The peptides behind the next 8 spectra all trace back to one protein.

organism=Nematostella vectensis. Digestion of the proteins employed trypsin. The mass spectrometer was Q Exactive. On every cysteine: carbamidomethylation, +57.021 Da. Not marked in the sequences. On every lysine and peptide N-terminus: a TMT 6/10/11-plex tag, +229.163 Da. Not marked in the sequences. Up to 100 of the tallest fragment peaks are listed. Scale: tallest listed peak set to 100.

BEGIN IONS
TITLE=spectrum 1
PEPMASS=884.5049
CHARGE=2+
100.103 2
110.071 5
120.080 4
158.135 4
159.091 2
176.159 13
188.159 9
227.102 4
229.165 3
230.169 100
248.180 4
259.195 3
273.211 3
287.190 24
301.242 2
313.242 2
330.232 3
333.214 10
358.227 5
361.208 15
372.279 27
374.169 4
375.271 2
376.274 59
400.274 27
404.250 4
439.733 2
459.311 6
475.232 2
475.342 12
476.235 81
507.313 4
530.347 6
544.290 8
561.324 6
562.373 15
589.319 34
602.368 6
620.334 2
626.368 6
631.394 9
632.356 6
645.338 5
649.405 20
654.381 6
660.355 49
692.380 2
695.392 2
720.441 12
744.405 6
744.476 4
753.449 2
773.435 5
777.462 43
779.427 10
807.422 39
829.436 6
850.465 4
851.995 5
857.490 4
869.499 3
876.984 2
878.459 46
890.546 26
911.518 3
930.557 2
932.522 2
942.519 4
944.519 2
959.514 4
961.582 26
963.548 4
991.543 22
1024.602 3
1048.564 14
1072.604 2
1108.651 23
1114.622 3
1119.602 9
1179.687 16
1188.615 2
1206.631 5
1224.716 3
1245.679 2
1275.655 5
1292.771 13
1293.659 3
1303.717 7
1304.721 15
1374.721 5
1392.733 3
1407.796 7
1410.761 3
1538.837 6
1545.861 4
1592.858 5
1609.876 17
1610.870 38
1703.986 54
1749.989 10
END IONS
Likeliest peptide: MDLAFALGASSVK - very high
Ion assignments: 120.080 -> F immonium, 230.169 -> whole tag, 333.214 -> a1, 361.208 -> b1, 376.274 -> y1, 475.342 -> y2, 476.235 -> b2, 561.324 -> a3, 562.373 -> y3, 589.319 -> b3, 631.394 -> y4-18, 632.356 -> a4, 649.405 -> y4, 660.355 -> b4, 695.392 -> y12-18^2, 720.441 -> y5, 777.462 -> y6, 779.427 -> a5, 807.422 -> b5, 850.465 -> a6, 878.459 -> b6, 890.546 -> y7, 961.582 -> y8, 963.548 -> a7, 991.543 -> b7, 1048.564 -> b8, 1108.651 -> y9, 1119.602 -> b9, 1179.687 -> y10, 1188.615 -> b10-18, 1206.631 -> b10, 1275.655 -> b11-18, 1292.771 -> y11, 1293.659 -> b11, 1374.721 -> b12-18, 1392.733 -> b12, 1407.796 -> y12

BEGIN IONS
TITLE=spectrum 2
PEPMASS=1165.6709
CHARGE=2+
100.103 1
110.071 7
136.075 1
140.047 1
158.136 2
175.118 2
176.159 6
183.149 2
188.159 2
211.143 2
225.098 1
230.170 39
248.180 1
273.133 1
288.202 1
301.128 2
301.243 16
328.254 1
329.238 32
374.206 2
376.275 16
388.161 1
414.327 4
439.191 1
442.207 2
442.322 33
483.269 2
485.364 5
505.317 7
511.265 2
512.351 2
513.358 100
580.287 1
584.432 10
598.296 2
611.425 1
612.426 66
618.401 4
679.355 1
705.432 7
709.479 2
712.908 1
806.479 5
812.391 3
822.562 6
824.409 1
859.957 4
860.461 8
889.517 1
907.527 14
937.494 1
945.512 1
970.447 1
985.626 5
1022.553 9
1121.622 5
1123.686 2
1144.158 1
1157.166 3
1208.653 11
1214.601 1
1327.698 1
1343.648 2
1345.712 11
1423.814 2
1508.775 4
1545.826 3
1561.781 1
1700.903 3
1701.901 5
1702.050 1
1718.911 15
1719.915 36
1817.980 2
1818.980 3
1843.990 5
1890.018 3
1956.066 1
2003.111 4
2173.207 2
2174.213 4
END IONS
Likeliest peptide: VIAVPLYHSVDTTSLEK - very high
Ion assignments: 110.071 -> H immonium, 136.075 -> Y immonium, 183.149 -> internal-PL-28, 211.143 -> internal-PL, 225.098 -> internal-HS, 230.170 -> whole tag, 273.133 -> internal-YH-28, 301.128 -> internal-YH, 301.243 -> a1, 329.238 -> b1, 374.206 -> internal-PLY, 376.275 -> y1, 388.161 -> internal-YHS, 414.327 -> a2, 439.191 -> internal-HSVD, 442.322 -> b2, 485.364 -> a3, 505.317 -> y2, 511.265 -> internal-PLYH, 513.358 -> b3, 584.432 -> a4, 598.296 -> internal-PLYHS, 612.426 -> b4, 618.401 -> y3, 705.432 -> y4, 709.479 -> b5, 806.479 -> y5, 822.562 -> b6, 859.957 -> y13^2, 889.517 -> y6-18, 907.527 -> y6, 985.626 -> b7, 1022.553 -> y7, 1121.622 -> y8, 1157.166 -> precursor-17^2, 1208.653 -> y9, 1327.698 -> y10-18, 1345.712 -> y10, 1423.814 -> b11, 1508.775 -> y11, 1700.903 -> y13-18, 1701.901 -> y13-18+i, 1718.911 -> y13, 1817.980 -> y14, 1818.980 -> y14+i

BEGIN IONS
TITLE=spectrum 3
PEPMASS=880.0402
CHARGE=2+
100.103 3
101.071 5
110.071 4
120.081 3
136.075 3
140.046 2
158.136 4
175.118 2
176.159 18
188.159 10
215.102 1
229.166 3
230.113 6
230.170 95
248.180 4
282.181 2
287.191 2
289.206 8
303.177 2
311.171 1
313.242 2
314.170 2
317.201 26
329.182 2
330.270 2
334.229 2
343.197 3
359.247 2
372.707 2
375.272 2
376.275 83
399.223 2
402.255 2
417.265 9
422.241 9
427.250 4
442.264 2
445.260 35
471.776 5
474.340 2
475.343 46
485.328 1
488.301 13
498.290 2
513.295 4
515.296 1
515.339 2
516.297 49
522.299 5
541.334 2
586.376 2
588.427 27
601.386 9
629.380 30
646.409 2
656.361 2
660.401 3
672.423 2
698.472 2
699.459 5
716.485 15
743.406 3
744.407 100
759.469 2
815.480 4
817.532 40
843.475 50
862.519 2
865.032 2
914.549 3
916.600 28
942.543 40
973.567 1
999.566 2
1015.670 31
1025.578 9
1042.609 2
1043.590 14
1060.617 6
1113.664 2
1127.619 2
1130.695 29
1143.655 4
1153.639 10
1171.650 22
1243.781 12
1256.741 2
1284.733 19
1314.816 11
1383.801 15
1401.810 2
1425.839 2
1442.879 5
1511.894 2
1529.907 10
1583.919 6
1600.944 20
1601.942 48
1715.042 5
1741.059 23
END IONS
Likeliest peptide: SQAIDVVTQIVK - very high
Ion assignments: 101.071 -> Q immonium, 215.102 -> internal-DV, 230.113 -> internal-TQ, 230.170 -> whole tag, 289.206 -> a1, 311.171 -> internal-VTQ-18, 314.170 -> internal-DVV, 317.201 -> b1, 329.182 -> internal-VTQ, 343.197 -> internal-TQI, 359.247 -> y1-17, 376.275 -> y1, 399.223 -> internal-AIDV, 417.265 -> a2, 427.250 -> b2-18, 442.264 -> internal-VTQI, 445.260 -> b2, 475.343 -> y2, 488.301 -> a3, 498.290 -> b3-18, 516.297 -> b3, 588.427 -> y3, 601.386 -> a4, 629.380 -> b4, 698.472 -> y4-18, 699.459 -> y4-17, 716.485 -> y4, 744.407 -> b5, 815.480 -> a6, 817.532 -> y5, 843.475 -> b6, 914.549 -> a7, 916.600 -> y6, 942.543 -> b7, 1015.670 -> y7, 1025.578 -> b8-18, 1043.590 -> b8, 1113.664 -> y8-17, 1130.695 -> y8, 1143.655 -> a9, 1153.639 -> b9-18, 1171.650 -> b9, 1243.781 -> y9, 1256.741 -> a10, 1284.733 -> b10, 1314.816 -> y10, 1383.801 -> b11, 1425.839 -> y11-17, 1442.879 -> y11

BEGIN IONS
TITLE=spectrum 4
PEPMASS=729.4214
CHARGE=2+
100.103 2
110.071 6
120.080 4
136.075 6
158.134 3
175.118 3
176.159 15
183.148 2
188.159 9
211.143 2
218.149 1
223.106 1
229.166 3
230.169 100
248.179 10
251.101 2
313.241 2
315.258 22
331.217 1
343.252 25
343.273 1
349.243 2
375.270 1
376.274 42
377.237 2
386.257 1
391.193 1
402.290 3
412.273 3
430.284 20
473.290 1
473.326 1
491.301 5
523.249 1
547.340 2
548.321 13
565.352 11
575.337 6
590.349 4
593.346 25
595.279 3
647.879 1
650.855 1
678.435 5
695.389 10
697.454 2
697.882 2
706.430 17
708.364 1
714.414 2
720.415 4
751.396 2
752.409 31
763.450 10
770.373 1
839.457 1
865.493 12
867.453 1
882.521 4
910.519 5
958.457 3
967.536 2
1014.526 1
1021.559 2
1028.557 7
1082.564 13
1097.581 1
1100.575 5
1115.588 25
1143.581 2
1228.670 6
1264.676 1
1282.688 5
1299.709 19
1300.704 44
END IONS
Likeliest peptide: ISYIGFGDK - very high
Ion assignments: 120.080 -> F immonium, 136.075 -> Y immonium, 223.106 -> internal-SY-28, 230.169 -> whole tag, 251.101 -> internal-SY, 315.258 -> a1, 343.252 -> b1, 376.274 -> y1, 402.290 -> a2, 412.273 -> b2-18, 430.284 -> b2, 473.290 -> y2-18, 491.301 -> y2, 548.321 -> y3, 565.352 -> a3, 575.337 -> b3-18, 593.346 -> b3, 678.435 -> a4, 695.389 -> y4, 706.430 -> b4, 720.415 -> precursor-18^2, 752.409 -> y5, 763.450 -> b5, 865.493 -> y6, 882.521 -> a6, 910.519 -> b6, 967.536 -> b7, 1028.557 -> y7, 1082.564 -> b8, 1097.581 -> y8-18, 1115.588 -> y8

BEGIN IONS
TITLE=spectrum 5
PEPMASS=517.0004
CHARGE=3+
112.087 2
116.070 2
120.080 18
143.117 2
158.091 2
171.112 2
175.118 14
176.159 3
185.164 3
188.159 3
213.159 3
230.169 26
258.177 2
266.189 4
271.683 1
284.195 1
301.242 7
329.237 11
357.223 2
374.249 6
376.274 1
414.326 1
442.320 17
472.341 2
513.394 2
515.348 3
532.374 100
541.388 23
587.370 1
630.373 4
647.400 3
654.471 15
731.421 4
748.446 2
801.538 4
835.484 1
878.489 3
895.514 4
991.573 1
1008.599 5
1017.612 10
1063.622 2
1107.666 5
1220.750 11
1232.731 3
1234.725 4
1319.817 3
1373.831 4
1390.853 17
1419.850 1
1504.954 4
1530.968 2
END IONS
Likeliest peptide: VLVLFTDKR - very high
Ion assignments: 112.087 -> R-17 immonium, 120.080 -> F immonium, 158.091 -> y1-17, 175.118 -> y1, 185.164 -> internal-LV-28, 213.159 -> internal-LV, 230.169 -> whole tag, 258.177 -> y2-17^2, 301.242 -> a1, 329.237 -> b1, 414.326 -> a2, 442.320 -> b2, 513.394 -> a3, 515.348 -> y2-17, 532.374 -> y2, 541.388 -> b3, 630.373 -> y3-17, 647.400 -> y3, 654.471 -> b4, 731.421 -> y4-17, 748.446 -> y4, 801.538 -> b5, 878.489 -> y5-17, 895.514 -> y5, 991.573 -> y6-17, 1008.599 -> y6, 1017.612 -> b7, 1107.666 -> y7, 1220.750 -> y8

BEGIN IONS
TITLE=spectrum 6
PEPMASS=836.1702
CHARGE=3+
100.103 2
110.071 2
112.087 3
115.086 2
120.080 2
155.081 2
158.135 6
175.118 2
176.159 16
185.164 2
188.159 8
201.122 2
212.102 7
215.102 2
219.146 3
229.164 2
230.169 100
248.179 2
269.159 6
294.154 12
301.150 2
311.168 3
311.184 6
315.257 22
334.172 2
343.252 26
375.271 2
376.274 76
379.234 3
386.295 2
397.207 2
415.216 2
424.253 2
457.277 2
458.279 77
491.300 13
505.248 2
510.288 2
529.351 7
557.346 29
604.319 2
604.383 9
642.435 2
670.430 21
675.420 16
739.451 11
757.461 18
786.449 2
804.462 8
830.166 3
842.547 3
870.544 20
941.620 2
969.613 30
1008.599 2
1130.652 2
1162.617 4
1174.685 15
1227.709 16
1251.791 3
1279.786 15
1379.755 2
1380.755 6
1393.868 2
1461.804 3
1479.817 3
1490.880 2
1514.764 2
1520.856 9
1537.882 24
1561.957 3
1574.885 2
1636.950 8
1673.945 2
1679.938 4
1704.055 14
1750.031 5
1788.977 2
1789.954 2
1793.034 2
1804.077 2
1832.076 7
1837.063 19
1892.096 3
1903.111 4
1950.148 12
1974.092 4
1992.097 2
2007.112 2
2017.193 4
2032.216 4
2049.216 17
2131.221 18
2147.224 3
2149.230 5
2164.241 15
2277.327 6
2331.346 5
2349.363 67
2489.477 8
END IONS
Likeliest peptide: IDVISLVPGRPNVLEALDK - very high
Ion assignments: 112.087 -> R-17 immonium, 155.081 -> internal-PG, 201.122 -> internal-IS, 212.102 -> internal-PN, 215.102 -> internal-DV, 230.169 -> whole tag, 311.168 -> internal-PNV, 315.257 -> a1, 343.252 -> b1, 376.274 -> y1, 415.216 -> internal-DVIS, 424.253 -> internal-PNVL, 458.279 -> b2, 491.300 -> y2, 529.351 -> a3, 557.346 -> b3, 604.383 -> y3, 642.435 -> a4, 670.430 -> b4, 675.420 -> y4, 739.451 -> b5-18, 757.461 -> b5, 786.449 -> y5-18, 804.462 -> y5, 830.166 -> precursor-18^3, 842.547 -> a6, 870.544 -> b6, 941.620 -> a7, 969.613 -> b7, 1008.599 -> b17^2, 1130.652 -> y8, 1227.709 -> y9, 1251.791 -> a10, 1279.786 -> b10, 1490.880 -> b12, 1520.856 -> y12-17, 1537.882 -> y12, 1636.950 -> y13, 1750.031 -> y14, 1804.077 -> a15, 1832.076 -> b15, 1837.063 -> y15, 1903.111 -> b16, 1950.148 -> y16, 2049.216 -> y17, 2131.221 -> b18, 2147.224 -> y18-17, 2164.241 -> y18

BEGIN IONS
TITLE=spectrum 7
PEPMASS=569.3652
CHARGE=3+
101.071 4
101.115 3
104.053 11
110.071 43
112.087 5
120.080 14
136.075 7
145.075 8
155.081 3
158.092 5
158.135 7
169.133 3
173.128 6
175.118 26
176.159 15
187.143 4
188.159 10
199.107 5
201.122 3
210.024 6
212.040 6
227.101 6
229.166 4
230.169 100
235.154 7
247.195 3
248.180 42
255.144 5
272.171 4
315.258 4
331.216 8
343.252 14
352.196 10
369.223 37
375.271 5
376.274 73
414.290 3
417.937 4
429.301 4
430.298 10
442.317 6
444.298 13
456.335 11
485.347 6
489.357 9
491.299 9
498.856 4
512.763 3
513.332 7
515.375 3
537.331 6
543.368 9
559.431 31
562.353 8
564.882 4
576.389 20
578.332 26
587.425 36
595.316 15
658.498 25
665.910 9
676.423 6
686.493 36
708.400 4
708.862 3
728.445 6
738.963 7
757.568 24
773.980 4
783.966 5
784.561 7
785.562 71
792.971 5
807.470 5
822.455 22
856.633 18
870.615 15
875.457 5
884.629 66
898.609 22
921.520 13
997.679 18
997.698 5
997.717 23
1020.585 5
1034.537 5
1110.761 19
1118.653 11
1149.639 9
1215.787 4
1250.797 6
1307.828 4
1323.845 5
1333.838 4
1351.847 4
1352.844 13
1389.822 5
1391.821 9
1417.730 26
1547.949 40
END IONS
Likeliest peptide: KVVVLMSDK - very high
Ion assignments: 104.053 -> M immonium, 230.169 -> whole tag, 376.274 -> y1, 491.299 -> y2, 559.431 -> a1, 564.882 -> b6^2, 578.332 -> y3, 587.425 -> b1, 658.498 -> a2, 665.910 -> b8^2, 686.493 -> b2, 757.568 -> a3, 785.562 -> b3, 822.455 -> y5, 856.633 -> a4, 884.629 -> b4, 921.520 -> y6, 997.717 -> b5, 1020.585 -> y7, 1215.787 -> b7

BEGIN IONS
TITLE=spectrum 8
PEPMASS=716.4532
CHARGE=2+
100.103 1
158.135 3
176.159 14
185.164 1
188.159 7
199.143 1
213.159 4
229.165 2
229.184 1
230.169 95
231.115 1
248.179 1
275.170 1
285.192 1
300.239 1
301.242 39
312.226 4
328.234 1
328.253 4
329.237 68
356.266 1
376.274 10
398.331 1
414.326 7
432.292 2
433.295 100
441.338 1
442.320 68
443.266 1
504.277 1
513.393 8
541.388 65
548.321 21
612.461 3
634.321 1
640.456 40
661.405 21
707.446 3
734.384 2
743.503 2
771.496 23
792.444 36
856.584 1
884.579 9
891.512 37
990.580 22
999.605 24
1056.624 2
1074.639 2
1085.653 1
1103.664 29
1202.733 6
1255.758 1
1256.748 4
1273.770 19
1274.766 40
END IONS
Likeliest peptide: VLVVMLDGK - very high
Ion assignments: 185.164 -> internal-LV-28, 199.143 -> internal-VV, 213.159 -> internal-LV, 230.169 -> whole tag, 231.115 -> internal-VM, 301.242 -> a1, 312.226 -> internal-LVV, 329.237 -> b1, 376.274 -> y1, 414.326 -> a2, 433.295 -> y2, 442.320 -> b2, 443.266 -> internal-LVVM, 513.393 -> a3, 541.388 -> b3, 548.321 -> y3, 612.461 -> a4, 640.456 -> b4, 661.405 -> y4, 707.446 -> precursor-18^2, 743.503 -> a5, 771.496 -> b5, 792.444 -> y5, 856.584 -> a6, 884.579 -> b6, 891.512 -> y6, 990.580 -> y7, 999.605 -> b7, 1056.624 -> b8, 1085.653 -> y8-18, 1103.664 -> y8

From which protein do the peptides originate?
VWFA domain-containing protein (NEMVEDRAFT_v1g207953, A7S7E3).